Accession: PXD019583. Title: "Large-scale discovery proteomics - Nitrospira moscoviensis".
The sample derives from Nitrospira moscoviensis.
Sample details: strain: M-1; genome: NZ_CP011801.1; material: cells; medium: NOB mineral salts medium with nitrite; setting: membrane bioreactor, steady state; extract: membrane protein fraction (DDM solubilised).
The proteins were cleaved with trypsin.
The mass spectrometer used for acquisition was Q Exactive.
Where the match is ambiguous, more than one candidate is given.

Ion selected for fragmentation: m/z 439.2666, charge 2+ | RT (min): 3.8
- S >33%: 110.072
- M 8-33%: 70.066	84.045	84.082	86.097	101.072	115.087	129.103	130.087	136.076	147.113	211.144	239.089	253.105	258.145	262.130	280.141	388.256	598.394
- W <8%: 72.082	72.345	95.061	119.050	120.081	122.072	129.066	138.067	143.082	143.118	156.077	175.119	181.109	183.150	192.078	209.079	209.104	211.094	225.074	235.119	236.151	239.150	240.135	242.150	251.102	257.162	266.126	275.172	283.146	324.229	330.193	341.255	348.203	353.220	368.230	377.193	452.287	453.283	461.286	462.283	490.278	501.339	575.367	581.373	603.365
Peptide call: AAHPLLQK - high, 99%
Mods: none; Chemical formula: C40H68N12O10; Theoretical neutral mass: 876.5181 Da; Mass error: +0.6 ppm; Share of listed intensity explained: 76%; Cleavages seen: 6 of 7; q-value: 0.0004; From protein: ATP synthase gamma chain (atpG, A0A0K2G6Y5); Neutral mass: 876.519 Da; Stretches of unproven order: none
Labelled peaks: P immonium 70.066, Q-NH3 immonium 84.045, K-NH3 immonium 84.082, L/I immonium 86.097, Q immonium 101.072, H immonium 110.072, a2 115.087, y1-H2O 129.103, y1-NH3 130.087, b2 143.082, y1 147.113, internal-AH-CO 181.109, internal-PL-CO 183.150, internal-AH 209.104, internal-PL 211.144, internal-HP 235.119, internal-LQ 242.150, y2-H2O 257.162, y2-NH3 258.145, b3-H2O 262.130, y2 275.172, b3 280.141, internal-PLL 324.229, internal-HPL 348.203, y6²⁺ 368.230, b4 377.193, y3 388.256, internal-PLLQ 452.287, internal-HPLL 461.286, a5 462.283, b5 490.278, y4 501.339, a6 575.367, y5-NH3 581.373, y5 598.394, b6 603.365